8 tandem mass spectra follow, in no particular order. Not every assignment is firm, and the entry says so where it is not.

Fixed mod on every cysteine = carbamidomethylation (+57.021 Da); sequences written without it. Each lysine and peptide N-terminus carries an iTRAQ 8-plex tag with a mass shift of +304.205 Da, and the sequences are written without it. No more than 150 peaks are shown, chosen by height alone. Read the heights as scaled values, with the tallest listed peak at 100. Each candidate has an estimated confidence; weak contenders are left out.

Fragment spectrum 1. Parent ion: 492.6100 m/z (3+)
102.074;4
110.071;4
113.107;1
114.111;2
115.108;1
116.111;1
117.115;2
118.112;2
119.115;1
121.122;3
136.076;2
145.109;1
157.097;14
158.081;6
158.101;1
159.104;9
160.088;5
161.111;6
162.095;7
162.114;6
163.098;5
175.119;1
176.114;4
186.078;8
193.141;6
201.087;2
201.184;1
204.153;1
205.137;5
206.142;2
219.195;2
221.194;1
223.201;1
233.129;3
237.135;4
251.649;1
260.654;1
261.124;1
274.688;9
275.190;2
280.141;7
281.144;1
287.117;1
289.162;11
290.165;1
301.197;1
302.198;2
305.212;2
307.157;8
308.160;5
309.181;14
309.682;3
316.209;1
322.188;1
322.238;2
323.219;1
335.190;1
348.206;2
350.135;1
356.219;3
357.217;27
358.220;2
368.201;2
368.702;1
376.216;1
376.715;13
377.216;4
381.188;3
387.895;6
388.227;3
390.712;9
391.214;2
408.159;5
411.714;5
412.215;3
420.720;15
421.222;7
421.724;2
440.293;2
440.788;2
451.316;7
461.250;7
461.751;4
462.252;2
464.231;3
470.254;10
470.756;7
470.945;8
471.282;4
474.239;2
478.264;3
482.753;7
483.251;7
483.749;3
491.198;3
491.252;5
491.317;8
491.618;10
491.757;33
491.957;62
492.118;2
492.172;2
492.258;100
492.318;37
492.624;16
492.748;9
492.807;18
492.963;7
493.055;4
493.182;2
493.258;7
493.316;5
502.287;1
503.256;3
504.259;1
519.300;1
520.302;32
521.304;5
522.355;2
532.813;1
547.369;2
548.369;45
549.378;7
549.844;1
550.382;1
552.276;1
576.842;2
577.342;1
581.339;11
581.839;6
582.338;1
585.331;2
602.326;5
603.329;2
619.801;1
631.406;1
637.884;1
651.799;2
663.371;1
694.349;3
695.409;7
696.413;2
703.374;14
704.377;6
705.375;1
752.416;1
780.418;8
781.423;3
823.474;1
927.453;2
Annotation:
451.316 y1 +K
548.369 y2 +P
274.688 y2^2
695.409 y3 +M[Oxidation]
348.206 y3^2
478.264 y5^2 +PY
520.302 b2 +TN
780.418 b4 +PY
927.453 b5 +M[Oxidation]
631.406 y3-CH4SO
316.209 y3-CH4SO^2
502.287 b2-H2O
470.945 p-CH4SO^3
408.159 int PYM[Oxidation]
136.076 imm(Y)
305.212 intact tag
113.107 reporter ion
114.111 reporter ion
115.108 reporter ion
116.111 reporter ion
117.115 reporter ion
118.112 reporter ion
119.115 reporter ion
121.122 reporter ion
275.190 y2^2 iso1
471.282 p-CH4SO^3 iso1
521.304 b2 iso1
696.413 y3 iso1
781.423 b4 iso1
Rank 1: TNPYM[Oxidation]PK picked at isotope +1
ID confidence: high, 90%
PTMs: oxidation on M5
Calculated monoisotopic mass: 1473.8111 Da
Share of listed intensity explained: 18%
Species: Phaeodactylum tricornutum
Order not shown by the fragments: T1-N2, P3-Y4

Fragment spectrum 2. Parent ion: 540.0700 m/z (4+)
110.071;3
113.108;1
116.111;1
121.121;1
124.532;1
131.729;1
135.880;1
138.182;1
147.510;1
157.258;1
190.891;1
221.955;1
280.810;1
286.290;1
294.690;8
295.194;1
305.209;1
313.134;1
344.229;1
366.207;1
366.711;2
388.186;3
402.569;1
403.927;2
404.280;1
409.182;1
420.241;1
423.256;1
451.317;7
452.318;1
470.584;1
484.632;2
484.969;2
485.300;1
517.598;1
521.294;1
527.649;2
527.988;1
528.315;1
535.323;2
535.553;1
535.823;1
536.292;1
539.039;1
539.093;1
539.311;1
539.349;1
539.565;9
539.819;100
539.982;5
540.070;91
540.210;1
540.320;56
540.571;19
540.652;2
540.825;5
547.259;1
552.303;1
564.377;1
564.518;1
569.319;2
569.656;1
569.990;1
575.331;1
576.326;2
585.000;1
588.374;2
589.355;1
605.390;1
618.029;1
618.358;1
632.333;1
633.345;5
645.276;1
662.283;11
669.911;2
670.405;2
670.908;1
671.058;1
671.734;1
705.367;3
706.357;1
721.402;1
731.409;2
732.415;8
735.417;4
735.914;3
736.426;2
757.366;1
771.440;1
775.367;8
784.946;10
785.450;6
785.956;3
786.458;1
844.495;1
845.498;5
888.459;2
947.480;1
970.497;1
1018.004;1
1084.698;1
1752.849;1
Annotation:
451.317 y1 +K
588.374 y2 +H
294.690 y2^2
344.229 y3^2 +V
605.390 y8^2
403.927 y8^3
669.911 y9^2 +E
484.632 y10^3 +I
527.649 y11^3 +E
585.000 y13^3 +GD
404.280 b1 +V
576.326 b3 +GD
705.367 b4 +E
947.480 b6 +IE
735.417 b11^2
784.946 b12^2 +V
569.319 b13^3 +H
535.323 p-H2O^4
535.553 p-NH3^4
539.819 p^4
110.071 imm(H)
305.209 intact tag
113.108 reporter ion
116.111 reporter ion
121.121 reporter ion
295.194 y2^2 iso1
452.318 y1 iso1
484.969 y10^3 iso1
485.300 y10^3 iso2
527.988 y11^3 iso1
540.070 p^4 iso1
540.320 p^4 iso2
540.571 p^4 iso3
569.656 b13^3 iso1
569.990 b13^3 iso2
735.914 b11^2 iso1
785.450 b12^2 iso1
785.956 b12^2 iso2
786.458 b12^2 iso3
Rank 1: VGDEIEVRPGIVHK picked at isotope +1
ID confidence: very high, 99%
PTMs: only the fixed ones
Calculated monoisotopic mass: 2155.2575 Da
Share of listed intensity explained: 76%
Species: Phaeodactylum tricornutum
Order not shown by the fragments: G2-D3, V7-I11

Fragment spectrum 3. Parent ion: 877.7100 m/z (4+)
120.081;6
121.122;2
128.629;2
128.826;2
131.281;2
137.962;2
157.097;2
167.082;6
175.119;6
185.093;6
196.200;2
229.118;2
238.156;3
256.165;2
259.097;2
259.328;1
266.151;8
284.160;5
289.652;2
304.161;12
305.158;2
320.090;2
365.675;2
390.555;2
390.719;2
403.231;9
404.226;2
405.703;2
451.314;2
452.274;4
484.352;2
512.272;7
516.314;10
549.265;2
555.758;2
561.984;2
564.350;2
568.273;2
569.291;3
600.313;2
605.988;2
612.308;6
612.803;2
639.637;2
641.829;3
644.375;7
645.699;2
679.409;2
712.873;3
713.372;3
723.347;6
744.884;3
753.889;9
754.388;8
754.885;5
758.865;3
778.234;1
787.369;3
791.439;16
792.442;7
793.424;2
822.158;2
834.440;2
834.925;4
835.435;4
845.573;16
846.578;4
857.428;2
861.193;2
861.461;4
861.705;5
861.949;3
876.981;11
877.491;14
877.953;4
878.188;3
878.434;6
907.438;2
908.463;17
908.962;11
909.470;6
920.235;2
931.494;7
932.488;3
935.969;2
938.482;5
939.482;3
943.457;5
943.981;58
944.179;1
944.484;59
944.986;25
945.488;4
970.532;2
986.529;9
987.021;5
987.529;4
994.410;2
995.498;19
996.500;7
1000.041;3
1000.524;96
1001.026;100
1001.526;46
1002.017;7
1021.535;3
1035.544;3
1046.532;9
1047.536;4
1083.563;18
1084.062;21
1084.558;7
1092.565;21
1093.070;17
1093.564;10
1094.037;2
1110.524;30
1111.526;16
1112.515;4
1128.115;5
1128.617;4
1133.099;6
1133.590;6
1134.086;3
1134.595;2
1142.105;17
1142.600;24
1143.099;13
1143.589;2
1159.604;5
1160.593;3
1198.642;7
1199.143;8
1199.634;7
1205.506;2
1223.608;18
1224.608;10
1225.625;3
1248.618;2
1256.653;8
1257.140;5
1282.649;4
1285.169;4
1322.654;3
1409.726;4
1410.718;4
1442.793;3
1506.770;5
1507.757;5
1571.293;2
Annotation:
175.119 y1 +R
304.161 y2 +E
403.231 y3 +V
516.314 y4 +L
644.375 y5 +Q
791.439 y6 +F
938.482 y7 +M[Oxidation]
995.498 y8 +G
1110.524 y9 +D
555.758 y9^2
1223.608 y10 +L
612.308 y10^2
1409.726 y12 +SV
1506.770 y13 +P
753.889 y13^2
452.274 b1 +F
679.409 b3 +NL
712.873 b9^2
834.925 b11^2 +PF
908.463 b12^2 +F
943.981 b13^2 +A
1000.524 b14^2 +L
1092.565 b16^2 +PS
1142.105 b17^2 +V
1198.642 b18^2 +L
931.494 y8-CH4SO
1046.532 y9-CH4SO
1159.604 y10-CH4SO
744.884 y13-H2O^2
1083.563 b16-H2O^2
1133.099 b17-H2O^2
157.097 int PS-CO
167.082 int PS-H2O
185.093 int PS
229.118 int LD
266.151 int PSV-H2O
284.160 int PSV
320.090 int DGM[Oxidation]
512.272 int PSVLD
569.291 int PSVLDG
121.122 reporter ion
713.372 b9^2 iso1
754.388 y13^2 iso1
754.885 y13^2 iso2
792.442 y6 iso1
908.962 b12^2 iso1
909.470 b12^2 iso2
939.482 y7 iso1
944.484 b13^2 iso1
944.986 b13^2 iso2
945.488 b13^2 iso3
996.500 y8 iso1
1001.026 b14^2 iso1
1001.526 b14^2 iso2
1047.536 y9-CH4SO iso1
1084.062 b16-H2O^2 iso1
1084.558 b16-H2O^2 iso2
1093.070 b16^2 iso1
1093.564 b16^2 iso2
1111.526 y9 iso1
1142.600 b17^2 iso1
1143.099 b17^2 iso2
1199.143 b18^2 iso1
1199.634 b18^2 iso2
1224.608 y10 iso1
1410.718 y12 iso1
Rank 1: FNLTEEETRPFFALPSVLDGM[Oxidation]FQLVER picked at isotope +2
ID confidence: very high, 99%
PTMs: oxidation on M21
Calculated monoisotopic mass: 3504.7906 Da
Share of listed intensity explained: 76%
Species: Phaeodactylum tricornutum
Order not shown by the fragments: N2-L3, T4-R9, P10-F11

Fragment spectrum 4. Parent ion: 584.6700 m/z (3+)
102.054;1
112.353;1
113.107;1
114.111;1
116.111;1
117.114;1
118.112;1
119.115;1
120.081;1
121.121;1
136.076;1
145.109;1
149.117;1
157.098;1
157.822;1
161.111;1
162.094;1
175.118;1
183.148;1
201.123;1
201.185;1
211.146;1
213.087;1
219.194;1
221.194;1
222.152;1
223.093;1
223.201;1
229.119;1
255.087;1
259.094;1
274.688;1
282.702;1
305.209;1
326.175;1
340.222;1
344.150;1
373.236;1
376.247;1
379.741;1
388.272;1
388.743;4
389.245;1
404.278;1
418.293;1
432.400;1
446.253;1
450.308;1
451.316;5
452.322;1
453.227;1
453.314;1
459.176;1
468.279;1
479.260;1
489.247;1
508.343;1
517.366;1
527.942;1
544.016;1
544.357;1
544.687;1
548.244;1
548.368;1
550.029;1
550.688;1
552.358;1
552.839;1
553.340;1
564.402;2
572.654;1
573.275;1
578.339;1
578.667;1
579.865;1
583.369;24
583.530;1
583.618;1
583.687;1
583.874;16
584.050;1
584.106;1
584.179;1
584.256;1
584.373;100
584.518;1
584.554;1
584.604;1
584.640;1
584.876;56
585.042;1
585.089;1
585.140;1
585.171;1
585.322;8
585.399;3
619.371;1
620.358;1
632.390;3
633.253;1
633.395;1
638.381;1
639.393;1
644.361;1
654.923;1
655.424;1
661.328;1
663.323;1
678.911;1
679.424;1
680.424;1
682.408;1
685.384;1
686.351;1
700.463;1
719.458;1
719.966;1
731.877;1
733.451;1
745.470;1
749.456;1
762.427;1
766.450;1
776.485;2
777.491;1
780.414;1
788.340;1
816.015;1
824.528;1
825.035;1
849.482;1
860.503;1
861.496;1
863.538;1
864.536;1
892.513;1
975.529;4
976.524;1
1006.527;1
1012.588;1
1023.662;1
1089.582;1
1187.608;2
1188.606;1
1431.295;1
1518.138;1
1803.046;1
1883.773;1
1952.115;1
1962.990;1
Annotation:
451.316 y1 +K
564.402 y2 +L
282.702 y2^2
679.424 y3 +D
340.222 y3^2
776.485 y4 +P
388.743 y4^2
446.253 y5^2 +D
1006.527 y6 +D
404.278 b1 +V
517.366 b2 +L
632.390 b3 +D
745.470 b4 +I
860.503 b5 +D
975.529 b6 +D
1187.608 b8 +PD
379.741 y4-H2O^2
578.339 p-H2O^3
201.123 int LD-CO
213.087 int DP
229.119 int LD
305.209 intact tag
113.107 reporter ion
114.111 reporter ion
116.111 reporter ion
117.114 reporter ion
118.112 reporter ion
119.115 reporter ion
121.121 reporter ion
389.245 y4^2 iso1
452.322 y1 iso1
633.395 b3 iso1
680.424 y3 iso1
777.491 y4 iso1
976.524 b6 iso1
1188.606 b8 iso1
Rank 1: VLDIDDPDLK picked at isotope +1
ID confidence: very high, 99%
PTMs: only the fixed ones
Calculated monoisotopic mass: 1749.9974 Da
Share of listed intensity explained: 13%
Species: Phaeodactylum tricornutum
Order not shown by the fragments: none

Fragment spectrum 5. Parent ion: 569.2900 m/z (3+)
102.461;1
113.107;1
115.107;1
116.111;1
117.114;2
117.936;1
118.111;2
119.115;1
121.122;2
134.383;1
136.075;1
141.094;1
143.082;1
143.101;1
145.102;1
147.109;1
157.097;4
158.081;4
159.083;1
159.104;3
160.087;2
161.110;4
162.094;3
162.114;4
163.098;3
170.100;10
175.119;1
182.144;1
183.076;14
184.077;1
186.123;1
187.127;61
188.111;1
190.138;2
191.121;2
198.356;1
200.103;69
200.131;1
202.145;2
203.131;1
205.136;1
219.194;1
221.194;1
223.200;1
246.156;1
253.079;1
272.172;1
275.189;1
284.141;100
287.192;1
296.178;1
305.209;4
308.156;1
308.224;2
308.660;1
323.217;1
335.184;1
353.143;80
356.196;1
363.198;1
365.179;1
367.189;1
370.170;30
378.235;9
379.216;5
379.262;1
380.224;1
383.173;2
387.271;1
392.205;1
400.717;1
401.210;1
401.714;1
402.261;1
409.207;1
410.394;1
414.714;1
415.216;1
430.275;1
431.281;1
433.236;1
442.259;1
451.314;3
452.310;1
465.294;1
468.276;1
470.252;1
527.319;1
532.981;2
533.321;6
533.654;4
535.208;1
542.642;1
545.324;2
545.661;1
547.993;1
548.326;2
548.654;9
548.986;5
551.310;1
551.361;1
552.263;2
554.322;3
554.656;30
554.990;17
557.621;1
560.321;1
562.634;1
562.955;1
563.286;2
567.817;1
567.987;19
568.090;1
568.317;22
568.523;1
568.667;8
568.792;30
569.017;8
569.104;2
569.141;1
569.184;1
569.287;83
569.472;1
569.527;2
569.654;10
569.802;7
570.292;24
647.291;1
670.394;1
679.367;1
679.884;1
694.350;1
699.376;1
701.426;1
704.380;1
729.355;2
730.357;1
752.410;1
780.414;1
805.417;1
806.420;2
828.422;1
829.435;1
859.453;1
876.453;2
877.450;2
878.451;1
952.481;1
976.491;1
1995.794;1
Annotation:
175.119 y1 +R
363.198 y3 +ST
805.417 y7
876.453 y8 +A
468.276 b1 +Y
729.355 b3 +M[Oxidation]N
828.422 b4 +V
551.310 b2-CH4SO
562.955 p-NH3^3
136.075 imm(Y)
113.107 reporter ion
115.107 reporter ion
116.111 reporter ion
117.114 reporter ion
118.111 reporter ion
119.115 reporter ion
121.122 reporter ion
563.286 p-NH3^3 iso1
730.357 b3 iso1
806.420 y7 iso1
877.450 y8 iso1
878.451 y8 iso2
Rank 1: YM[Oxidation]NVATNQVSTR picked at isotope +2
ID confidence: very low, 30%

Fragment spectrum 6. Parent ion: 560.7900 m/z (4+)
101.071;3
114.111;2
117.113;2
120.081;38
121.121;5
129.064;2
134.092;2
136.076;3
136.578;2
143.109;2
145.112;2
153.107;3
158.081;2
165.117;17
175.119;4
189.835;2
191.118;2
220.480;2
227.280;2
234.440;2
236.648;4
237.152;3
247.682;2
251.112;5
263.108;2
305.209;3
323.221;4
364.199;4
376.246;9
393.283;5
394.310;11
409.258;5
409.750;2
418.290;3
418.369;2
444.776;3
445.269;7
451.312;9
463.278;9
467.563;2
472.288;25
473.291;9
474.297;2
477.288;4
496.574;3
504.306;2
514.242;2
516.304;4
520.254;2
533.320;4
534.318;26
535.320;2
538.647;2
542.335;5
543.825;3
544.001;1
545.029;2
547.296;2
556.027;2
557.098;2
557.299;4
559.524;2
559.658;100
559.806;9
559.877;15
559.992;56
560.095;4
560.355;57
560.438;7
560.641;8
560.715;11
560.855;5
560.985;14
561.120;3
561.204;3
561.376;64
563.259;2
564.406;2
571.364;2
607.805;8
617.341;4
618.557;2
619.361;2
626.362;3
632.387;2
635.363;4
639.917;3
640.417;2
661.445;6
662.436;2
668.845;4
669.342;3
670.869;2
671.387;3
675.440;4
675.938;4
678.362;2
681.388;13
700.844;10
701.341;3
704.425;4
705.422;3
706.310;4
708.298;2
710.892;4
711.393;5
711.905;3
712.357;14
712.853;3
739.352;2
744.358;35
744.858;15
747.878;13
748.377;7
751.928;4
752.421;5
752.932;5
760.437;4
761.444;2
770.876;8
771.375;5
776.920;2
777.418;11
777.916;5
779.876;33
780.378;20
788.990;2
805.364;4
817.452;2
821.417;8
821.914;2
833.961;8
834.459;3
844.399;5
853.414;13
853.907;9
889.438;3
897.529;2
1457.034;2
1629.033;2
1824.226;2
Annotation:
175.119 y1 +R
472.288 y4 +P[Oxidation]AL
236.648 y4^2
607.805 y9^2
700.844 y10^2 +W
467.563 y10^3
744.358 y11^2 +S
496.574 y11^3
779.876 y12^2 +A
520.254 y12^3
853.414 y13^2 +F
376.246 b1 +A
463.278 b2 +S
534.318 b3 +A
681.388 b4 +F
752.421 b5 +A
770.876 y12-H2O^2
844.399 y13-H2O^2
445.269 b2-H2O
516.304 b3-H2O
556.027 p-H2O^4
136.076 imm(Y)
114.111 reporter ion
117.113 reporter ion
121.121 reporter ion
237.152 y4^2 iso1
473.291 y4 iso1
474.297 y4 iso2
535.320 b3 iso1
701.341 y10^2 iso1
744.858 y11^2 iso1
771.375 y12-H2O^2 iso1
780.378 y12^2 iso1
Rank 1: ASAFASWMYERYP[Oxidation]ALR picked at isotope +1
ID confidence: moderate, 80%
Also possible: ASAFASWM[Oxidation]YERYPALR picked at isotope +1 - very low, 20%
Species: Phaeodactylum tricornutum

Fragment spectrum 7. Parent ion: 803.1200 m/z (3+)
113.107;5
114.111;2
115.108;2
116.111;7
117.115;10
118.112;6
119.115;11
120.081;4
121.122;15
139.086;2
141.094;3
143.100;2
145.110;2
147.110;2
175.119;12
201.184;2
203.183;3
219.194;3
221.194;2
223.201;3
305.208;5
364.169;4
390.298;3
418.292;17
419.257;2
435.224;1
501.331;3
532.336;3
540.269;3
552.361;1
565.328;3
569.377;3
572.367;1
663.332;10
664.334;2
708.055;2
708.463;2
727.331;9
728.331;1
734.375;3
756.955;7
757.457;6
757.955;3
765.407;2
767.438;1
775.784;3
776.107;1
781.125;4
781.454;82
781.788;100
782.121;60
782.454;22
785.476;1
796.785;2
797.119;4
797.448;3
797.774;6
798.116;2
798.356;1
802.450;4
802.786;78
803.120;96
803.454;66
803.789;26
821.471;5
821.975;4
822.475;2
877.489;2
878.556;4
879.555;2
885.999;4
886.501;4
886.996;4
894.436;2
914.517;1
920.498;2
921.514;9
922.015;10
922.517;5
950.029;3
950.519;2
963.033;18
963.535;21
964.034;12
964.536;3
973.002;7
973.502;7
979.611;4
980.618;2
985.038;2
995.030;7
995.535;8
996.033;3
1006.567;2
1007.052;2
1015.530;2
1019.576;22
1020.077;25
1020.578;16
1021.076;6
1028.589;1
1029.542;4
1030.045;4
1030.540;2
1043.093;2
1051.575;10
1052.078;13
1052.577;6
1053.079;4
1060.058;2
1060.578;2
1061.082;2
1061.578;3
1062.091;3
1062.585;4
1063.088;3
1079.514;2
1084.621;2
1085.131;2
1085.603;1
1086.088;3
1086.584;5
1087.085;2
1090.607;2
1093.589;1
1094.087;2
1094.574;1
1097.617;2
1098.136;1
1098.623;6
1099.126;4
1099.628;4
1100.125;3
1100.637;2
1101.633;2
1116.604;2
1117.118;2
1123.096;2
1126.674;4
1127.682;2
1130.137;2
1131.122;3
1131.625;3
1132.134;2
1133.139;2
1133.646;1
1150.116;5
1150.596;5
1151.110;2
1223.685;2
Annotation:
175.119 y1 +R
569.377 y5
756.955 y15^2
821.471 y16^2 +E
885.999 y17^2 +E
921.514 y18^2 +A
995.030 y19^2 +M[Oxidation]
418.292 b1 +L
565.328 b2 +M[Oxidation]
765.407 b4 +AE
894.436 b5 +E
1079.514 b8 +GAG
1060.058 b18^2
1116.604 b19^2 +I
552.361 y5-NH3
708.463 y6-NH3
878.556 y8-NH3
979.611 y9-NH3
1126.674 y10-NH3
877.489 y17-NH3^2
963.033 y19-CH4SO^2
501.331 b2-CH4SO
572.367 b3-CH4SO
1015.530 b8-CH4SO
1051.575 b18-NH3^2
390.298 a1
781.454 p-CH4SO^3
796.785 p-H2O^3
797.119 p-NH3^3
802.786 p^3
113.107 reporter ion
114.111 reporter ion
115.108 reporter ion
116.111 reporter ion
117.115 reporter ion
118.112 reporter ion
119.115 reporter ion
121.122 reporter ion
757.457 y15^2 iso1
757.955 y15^2 iso2
781.788 p-CH4SO^3 iso1
782.121 p-CH4SO^3 iso2
782.454 p-CH4SO^3 iso3
797.448 p-NH3^3 iso1
803.120 p^3 iso1
803.454 p^3 iso2
803.789 p^3 iso3
821.975 y16^2 iso1
822.475 y16^2 iso2
879.555 y8-NH3 iso1
886.501 y17^2 iso1
886.996 y17^2 iso2
922.015 y18^2 iso1
922.517 y18^2 iso2
963.535 y19-CH4SO^2 iso1
964.034 y19-CH4SO^2 iso2
964.536 y19-CH4SO^2 iso3
980.618 y9-NH3 iso1
995.535 y19^2 iso1
996.033 y19^2 iso2
1052.078 b18-NH3^2 iso1
1052.577 b18-NH3^2 iso2
1053.079 b18-NH3^2 iso3
1127.682 y10-NH3 iso1
Rank 1: LM[Oxidation]AEEGAGALFTGIRPALIR picked at isotope +1
ID confidence: very high, 99%
PTMs: oxidation on M2
Calculated monoisotopic mass: 2405.3408 Da
Share of listed intensity explained: 74%
Species: Phaeodactylum tricornutum
Order not shown by the fragments: G6-G8, A9-R15, P16-L18

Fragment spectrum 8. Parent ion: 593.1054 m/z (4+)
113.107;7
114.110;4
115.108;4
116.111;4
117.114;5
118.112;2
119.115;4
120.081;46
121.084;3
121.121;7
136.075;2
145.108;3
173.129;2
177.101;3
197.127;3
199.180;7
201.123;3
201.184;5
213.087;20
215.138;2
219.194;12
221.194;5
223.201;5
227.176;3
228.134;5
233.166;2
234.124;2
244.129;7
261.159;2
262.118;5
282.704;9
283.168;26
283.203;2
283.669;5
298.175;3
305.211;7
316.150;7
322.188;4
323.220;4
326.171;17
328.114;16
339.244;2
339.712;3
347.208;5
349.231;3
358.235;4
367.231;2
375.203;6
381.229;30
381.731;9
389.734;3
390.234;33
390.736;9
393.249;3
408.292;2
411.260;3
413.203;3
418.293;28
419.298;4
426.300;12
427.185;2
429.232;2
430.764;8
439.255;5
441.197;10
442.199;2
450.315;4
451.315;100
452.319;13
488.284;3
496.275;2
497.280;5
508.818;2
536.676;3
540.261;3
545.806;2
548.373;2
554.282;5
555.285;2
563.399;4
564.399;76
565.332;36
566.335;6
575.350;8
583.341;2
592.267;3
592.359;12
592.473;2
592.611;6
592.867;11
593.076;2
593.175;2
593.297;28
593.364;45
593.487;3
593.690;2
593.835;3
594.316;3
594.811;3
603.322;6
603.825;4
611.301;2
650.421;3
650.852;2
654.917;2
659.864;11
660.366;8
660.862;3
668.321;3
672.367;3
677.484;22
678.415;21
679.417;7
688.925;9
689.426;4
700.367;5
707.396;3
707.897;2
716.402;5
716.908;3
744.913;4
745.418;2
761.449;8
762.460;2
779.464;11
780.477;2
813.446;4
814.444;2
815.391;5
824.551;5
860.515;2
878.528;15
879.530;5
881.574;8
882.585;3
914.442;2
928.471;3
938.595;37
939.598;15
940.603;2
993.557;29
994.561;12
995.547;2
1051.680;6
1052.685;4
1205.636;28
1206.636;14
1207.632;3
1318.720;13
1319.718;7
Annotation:
451.315 y1 +K
564.399 y2 +I
282.704 y2^2
677.484 y3 +L
339.244 y3^2
824.551 y4 +F
881.574 y5 +G
938.595 y6 +G
1051.680 y7 +I
688.925 y10^2 +PN[Deamidated]L
418.293 b1 +L
565.332 b2 +M[Oxidation]
678.415 b3 +I
779.464 b4 +T
878.528 b5 +V
993.557 b6 +D
1205.636 b8 +PN[Deamidated]
1318.720 b9 +L
761.449 b4-H2O
860.515 b5-H2O
650.421 a3
173.129 int TV-CO
197.127 int IT-H2O
199.180 int LI-CO
201.123 int TV
213.087 int DP
215.138 int IT
227.176 int LI
228.134 int IGG
233.166 int FL-CO
261.159 int FL
262.118 int GGF
316.150 int TVD
326.171 int PN[Deamidated]L
328.114 int DPN[Deamidated]
375.203 int IGGF
413.203 int TVDP
429.232 int ITVD
439.255 int PN[Deamidated]LI
441.197 int DPN[Deamidated]L
496.275 int PN[Deamidated]LIG
305.211 intact tag
113.107 reporter ion
114.110 reporter ion
115.108 reporter ion
116.111 reporter ion
117.114 reporter ion
118.112 reporter ion
119.115 reporter ion
121.121 reporter ion
283.203 y2^2 iso1
419.298 b1 iso1
442.199 int DPN[Deamidated]L iso1
452.319 y1 iso1
566.335 b2 iso1
679.417 b3 iso1
689.426 y10^2 iso1
879.530 b5 iso1
882.585 y5 iso1
939.598 y6 iso1
940.603 y6 iso2
994.561 b6 iso1
1052.685 y7 iso1
1206.636 b8 iso1
1207.632 b8 iso2
1319.718 b9 iso1
Rank 1: LM[Oxidation]ITVDPN[Deamidated]LIGGFLIK
ID confidence: very high, 98%
PTMs: oxidation on M2 and deamidation on N8
Calculated monoisotopic mass: 2368.3901 Da
Mass error: +1.0 ppm
Share of listed intensity explained: 58%
Species: Phaeodactylum tricornutum
Order not shown by the fragments: P7-N8

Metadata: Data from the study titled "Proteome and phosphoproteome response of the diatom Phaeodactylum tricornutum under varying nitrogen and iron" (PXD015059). The origin of the sample is Phaeodactylum tricornutum. Proteolysis was carried out with trypsin. Acquisition instrument: LTQ Orbitrap Velos.